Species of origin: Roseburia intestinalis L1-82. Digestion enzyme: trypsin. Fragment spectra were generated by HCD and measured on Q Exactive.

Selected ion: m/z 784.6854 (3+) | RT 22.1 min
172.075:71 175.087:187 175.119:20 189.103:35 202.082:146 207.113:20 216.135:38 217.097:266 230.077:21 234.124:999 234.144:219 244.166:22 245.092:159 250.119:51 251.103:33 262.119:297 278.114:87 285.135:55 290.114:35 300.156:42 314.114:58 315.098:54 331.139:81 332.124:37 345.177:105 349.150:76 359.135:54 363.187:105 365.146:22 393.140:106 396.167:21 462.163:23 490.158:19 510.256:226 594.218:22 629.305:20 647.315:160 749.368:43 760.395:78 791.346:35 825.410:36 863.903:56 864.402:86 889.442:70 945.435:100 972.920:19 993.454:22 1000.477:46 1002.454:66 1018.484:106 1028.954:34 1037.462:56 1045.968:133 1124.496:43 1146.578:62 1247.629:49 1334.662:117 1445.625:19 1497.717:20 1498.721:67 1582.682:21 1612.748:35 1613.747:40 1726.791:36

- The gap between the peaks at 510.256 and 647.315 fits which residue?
  Observed 137.059, residue mass 137.059, matched to histidine (H).

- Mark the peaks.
  int(SN) 202.082; y2-H2O 216.135; int(ND) 230.077; a2 234.124; y2 234.144; b2-NH3 245.092; int(NY-CO) 250.119; int(YS) 251.103; b2 262.119; int(NY) 278.114; int(HF) 285.135; b3-H2O 331.139; b3-NH3 332.124; y3-H2O 345.177; b3 349.150; y3 363.187; int(SNY) 365.146; int(YND) 393.140; y4 510.256; y5-H2O 629.305; y5 647.315; y12++ 749.368; y6 760.395; y14++ 863.903; y14++ isotope 864.402; y7 889.442; y15++ 945.435; y16-H2O++ 993.454; y8-H2O 1000.477; y16++ 1002.454; y8 1018.484; y17-NH3++ 1037.462; y17++ 1045.968; y9 1146.578; y10 1247.629; y11 1334.662; y12 1497.717; y13 1612.748; y13 isotope 1613.747; y14 1726.791

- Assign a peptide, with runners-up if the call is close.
  #1 NFSNYNDYSTKEELHFESK	99%

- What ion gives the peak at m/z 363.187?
  The signal at m/z 363.187 is annotated y3: the last 3 residues (ESK), charge 1+.

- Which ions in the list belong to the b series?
  b2 and b3.

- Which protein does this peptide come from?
  Cys/Met metabolism PLP-dependent enzyme (mccB, C7GD73), residues 3 to 21.